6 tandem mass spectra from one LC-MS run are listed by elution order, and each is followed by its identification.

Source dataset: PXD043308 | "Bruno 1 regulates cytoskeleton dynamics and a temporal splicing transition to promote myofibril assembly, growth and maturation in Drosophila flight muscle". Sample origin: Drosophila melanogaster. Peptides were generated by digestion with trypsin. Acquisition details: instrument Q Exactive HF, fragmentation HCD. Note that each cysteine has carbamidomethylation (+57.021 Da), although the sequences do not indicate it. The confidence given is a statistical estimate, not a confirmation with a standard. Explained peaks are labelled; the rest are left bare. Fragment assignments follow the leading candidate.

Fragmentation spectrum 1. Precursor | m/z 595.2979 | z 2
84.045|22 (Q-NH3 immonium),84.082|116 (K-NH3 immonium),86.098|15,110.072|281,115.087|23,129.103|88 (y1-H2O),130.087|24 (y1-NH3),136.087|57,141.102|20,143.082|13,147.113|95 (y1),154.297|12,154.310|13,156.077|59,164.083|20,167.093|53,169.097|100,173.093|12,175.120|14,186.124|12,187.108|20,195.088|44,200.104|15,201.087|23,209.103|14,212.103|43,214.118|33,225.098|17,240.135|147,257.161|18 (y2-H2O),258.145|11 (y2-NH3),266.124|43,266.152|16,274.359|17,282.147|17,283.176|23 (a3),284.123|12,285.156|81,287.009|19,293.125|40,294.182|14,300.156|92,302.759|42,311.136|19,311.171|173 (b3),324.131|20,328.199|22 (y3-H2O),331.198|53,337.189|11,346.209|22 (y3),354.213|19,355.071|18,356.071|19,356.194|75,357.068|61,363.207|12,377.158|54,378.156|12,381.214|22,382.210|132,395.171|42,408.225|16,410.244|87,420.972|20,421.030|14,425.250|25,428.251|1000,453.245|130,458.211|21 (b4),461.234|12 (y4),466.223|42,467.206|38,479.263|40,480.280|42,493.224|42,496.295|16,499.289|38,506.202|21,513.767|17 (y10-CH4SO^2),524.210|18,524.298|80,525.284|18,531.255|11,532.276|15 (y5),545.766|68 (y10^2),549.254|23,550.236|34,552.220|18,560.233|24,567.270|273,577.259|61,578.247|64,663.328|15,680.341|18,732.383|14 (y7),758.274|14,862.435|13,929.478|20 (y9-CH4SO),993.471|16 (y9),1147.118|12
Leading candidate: VPNM[+15.9949]TVADAQK, 0.90
Intensity explained: 16%; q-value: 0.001; Observed mass: 1188.581 Da

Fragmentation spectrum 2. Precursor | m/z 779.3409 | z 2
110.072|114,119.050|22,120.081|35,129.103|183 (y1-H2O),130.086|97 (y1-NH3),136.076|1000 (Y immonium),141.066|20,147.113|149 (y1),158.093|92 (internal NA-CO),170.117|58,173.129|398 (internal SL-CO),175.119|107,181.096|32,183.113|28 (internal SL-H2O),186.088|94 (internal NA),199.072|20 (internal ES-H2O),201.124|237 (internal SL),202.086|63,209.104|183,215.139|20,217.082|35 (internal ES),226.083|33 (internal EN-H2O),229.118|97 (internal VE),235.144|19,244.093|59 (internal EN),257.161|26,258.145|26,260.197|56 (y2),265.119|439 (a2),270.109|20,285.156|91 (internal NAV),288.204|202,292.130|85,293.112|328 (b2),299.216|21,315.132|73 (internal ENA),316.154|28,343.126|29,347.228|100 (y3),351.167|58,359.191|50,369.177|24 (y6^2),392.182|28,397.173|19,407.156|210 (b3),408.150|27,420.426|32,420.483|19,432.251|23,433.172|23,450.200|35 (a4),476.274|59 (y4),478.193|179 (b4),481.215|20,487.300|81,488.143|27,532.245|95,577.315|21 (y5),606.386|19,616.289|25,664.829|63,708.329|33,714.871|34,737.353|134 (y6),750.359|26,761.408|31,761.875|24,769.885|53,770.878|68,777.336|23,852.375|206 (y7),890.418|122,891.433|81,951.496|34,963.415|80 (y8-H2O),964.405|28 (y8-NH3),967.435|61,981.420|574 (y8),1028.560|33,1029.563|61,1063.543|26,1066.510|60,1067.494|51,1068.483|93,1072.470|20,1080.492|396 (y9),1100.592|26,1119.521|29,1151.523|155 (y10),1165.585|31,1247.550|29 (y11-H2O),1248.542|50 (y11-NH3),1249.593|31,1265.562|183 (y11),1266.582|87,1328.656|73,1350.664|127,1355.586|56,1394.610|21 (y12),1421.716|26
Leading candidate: YENAVEDCTESLK, 0.99
Intensity explained: 66%; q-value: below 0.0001; Observed mass: 1556.667 Da

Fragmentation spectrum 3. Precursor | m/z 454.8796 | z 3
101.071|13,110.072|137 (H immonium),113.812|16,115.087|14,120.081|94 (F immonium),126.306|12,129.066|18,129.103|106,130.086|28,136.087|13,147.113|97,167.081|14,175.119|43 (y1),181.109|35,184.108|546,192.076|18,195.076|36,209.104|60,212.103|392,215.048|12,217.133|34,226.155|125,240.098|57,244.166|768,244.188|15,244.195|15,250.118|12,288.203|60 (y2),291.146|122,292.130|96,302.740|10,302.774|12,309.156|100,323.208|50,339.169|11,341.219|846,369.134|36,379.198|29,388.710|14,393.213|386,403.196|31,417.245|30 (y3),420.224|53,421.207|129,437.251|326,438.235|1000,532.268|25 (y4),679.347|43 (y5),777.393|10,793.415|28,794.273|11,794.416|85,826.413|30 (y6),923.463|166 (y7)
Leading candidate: ACAHPFFDELR, 0.90
Intensity explained: 10%; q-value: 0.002; Observed mass: 1361.617 Da

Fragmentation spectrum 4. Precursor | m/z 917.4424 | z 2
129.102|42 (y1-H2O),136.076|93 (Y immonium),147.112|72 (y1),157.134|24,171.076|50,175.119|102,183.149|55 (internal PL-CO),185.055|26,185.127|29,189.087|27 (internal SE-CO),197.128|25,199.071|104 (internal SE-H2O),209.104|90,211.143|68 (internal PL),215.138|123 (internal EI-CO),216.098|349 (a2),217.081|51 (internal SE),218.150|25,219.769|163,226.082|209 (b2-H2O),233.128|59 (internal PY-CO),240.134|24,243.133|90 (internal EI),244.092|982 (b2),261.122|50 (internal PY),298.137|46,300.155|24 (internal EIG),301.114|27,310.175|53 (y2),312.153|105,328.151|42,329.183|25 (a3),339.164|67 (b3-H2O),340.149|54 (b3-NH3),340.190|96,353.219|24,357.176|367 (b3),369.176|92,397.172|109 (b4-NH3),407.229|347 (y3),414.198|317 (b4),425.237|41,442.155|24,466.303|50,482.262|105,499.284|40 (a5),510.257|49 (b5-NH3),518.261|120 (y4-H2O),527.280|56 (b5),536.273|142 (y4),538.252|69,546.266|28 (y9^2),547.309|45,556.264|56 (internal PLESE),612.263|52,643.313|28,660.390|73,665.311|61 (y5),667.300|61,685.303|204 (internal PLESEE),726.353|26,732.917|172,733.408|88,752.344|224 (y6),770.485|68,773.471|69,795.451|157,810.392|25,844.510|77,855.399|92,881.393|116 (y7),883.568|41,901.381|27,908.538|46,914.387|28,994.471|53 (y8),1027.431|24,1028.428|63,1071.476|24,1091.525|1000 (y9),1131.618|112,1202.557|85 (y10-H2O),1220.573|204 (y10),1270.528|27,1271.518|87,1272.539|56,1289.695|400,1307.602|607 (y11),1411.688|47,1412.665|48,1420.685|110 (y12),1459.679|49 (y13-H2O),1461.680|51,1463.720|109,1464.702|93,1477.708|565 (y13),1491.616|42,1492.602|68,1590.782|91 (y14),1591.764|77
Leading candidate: NEIGLSEPLESEEPYK, 0.99
Intensity explained: 67%; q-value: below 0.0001; Observed mass: 1832.870 Da

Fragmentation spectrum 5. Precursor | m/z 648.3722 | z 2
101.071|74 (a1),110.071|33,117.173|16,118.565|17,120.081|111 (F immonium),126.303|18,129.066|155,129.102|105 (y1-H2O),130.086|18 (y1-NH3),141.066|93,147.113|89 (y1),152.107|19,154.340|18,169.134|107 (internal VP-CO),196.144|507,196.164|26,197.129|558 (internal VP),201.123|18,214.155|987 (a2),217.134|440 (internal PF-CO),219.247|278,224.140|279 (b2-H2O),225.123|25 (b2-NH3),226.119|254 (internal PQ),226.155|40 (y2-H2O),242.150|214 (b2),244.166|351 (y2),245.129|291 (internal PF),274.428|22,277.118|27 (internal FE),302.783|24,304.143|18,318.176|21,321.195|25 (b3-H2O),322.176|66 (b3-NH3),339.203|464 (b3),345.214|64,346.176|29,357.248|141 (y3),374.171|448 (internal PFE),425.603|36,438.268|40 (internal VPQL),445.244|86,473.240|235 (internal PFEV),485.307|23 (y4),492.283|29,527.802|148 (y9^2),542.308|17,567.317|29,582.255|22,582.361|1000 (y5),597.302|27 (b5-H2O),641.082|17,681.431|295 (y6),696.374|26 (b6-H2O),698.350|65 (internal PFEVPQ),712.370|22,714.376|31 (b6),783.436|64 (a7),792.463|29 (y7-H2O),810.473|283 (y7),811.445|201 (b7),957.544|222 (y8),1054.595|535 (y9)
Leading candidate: QLPFEVPQLPK, 0.99
Intensity explained: 84%; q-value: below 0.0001; Observed mass: 1294.730 Da

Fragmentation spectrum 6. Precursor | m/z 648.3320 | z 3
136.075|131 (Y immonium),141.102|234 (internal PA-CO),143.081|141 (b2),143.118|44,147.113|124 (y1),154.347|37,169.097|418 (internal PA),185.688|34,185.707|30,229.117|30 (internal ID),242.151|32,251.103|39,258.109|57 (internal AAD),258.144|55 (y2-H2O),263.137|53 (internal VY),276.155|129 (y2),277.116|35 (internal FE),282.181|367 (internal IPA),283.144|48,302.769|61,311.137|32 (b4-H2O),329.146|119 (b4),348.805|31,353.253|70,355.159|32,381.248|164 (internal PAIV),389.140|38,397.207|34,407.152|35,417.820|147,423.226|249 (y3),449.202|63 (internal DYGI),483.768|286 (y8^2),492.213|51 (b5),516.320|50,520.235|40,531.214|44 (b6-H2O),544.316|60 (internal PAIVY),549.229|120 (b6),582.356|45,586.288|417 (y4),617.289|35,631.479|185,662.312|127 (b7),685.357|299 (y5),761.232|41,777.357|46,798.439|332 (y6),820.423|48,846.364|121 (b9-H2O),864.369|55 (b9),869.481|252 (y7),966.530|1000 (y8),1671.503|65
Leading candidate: AAADYGIDSIPAIVYFEK, 0.99
Intensity explained: 81%; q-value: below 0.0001; Observed mass: 1941.974 Da